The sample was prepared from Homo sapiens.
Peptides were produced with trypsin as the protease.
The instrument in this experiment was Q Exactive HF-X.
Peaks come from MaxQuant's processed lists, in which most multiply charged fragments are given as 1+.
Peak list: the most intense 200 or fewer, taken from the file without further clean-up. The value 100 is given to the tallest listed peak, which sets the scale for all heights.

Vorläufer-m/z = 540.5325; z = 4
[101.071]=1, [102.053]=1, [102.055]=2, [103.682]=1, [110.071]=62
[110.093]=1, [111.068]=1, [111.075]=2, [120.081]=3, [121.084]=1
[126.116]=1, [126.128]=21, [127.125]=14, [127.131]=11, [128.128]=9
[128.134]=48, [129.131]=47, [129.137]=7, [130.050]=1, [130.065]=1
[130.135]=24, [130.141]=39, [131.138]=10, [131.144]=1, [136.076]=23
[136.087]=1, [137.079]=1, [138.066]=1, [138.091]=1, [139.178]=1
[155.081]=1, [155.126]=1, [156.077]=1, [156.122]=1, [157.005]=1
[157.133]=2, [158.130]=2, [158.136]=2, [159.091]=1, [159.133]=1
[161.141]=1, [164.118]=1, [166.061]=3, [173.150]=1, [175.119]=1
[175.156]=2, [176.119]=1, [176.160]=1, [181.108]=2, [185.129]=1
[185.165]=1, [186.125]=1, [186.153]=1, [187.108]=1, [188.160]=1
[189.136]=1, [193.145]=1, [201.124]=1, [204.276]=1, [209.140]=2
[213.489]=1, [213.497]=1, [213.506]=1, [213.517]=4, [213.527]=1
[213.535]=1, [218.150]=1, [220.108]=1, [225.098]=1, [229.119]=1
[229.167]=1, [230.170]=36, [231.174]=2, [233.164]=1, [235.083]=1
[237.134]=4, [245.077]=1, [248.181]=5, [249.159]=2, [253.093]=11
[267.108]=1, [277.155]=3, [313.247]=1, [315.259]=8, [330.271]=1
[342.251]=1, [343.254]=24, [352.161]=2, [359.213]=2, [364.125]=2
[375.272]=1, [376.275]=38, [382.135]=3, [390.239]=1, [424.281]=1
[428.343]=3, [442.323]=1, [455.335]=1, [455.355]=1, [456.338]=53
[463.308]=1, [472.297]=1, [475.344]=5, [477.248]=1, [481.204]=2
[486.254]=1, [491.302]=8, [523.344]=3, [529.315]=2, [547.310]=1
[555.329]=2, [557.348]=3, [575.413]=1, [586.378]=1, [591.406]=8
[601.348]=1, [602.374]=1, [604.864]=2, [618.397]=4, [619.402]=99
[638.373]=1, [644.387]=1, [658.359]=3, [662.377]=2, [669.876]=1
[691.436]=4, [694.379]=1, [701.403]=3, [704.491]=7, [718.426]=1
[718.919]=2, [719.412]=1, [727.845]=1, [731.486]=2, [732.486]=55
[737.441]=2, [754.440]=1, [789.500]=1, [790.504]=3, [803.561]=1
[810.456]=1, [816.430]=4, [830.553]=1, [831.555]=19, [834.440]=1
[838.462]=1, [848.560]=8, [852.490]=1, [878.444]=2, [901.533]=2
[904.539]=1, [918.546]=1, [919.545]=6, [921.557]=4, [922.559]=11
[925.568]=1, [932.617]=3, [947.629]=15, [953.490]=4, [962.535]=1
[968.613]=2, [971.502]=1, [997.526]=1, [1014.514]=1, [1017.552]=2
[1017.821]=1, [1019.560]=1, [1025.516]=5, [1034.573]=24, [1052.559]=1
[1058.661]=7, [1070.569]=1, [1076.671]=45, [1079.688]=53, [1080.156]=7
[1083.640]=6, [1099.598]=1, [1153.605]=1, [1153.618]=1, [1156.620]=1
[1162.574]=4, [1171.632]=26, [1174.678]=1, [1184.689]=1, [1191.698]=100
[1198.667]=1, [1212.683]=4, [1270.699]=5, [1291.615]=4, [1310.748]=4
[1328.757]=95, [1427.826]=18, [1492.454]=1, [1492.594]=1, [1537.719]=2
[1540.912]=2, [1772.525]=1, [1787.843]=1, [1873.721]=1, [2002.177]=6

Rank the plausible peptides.
[TMT6plex]-ELGEYGFHEYTEVK[TMT6plex] (confident)

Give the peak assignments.
376.275 is y1 +K[TMT6plex] | 475.344 is y2 +V | 359.213 is b1 +[TMT6plex]-E | 472.297 is b2 +L | 529.315 is b3 +G | 658.359 is b4 +E | 878.444 is b6 +YG | 1025.516 is b7 +F | 1162.574 is b8 +H | 1291.615 is b9 +E | 727.845 is b10++ +Y | 586.378 is y3-H2O | 1537.719 is b11-H2O | 102.055 is imm E | 110.071 is imm H | 120.081 is imm F | 136.076 is imm Y | 230.170 is whole tag | 126.116 is tag reporter | 126.128 is tag reporter | 127.125 is tag reporter | 127.131 is tag reporter | 128.128 is tag reporter | 128.134 is tag reporter | 129.131 is tag reporter | 129.137 is tag reporter | 130.135 is tag reporter | 130.141 is tag reporter | 131.138 is tag reporter | 131.144 is tag reporter | 111.075 is imm H isotope | 121.084 is imm F isotope | 137.079 is imm Y isotope | 231.174 is whole tag isotope

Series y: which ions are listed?
y1 and y2.

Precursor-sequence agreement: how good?
Theoretical m/z = 540.5320, thus error = +1.0 ppm.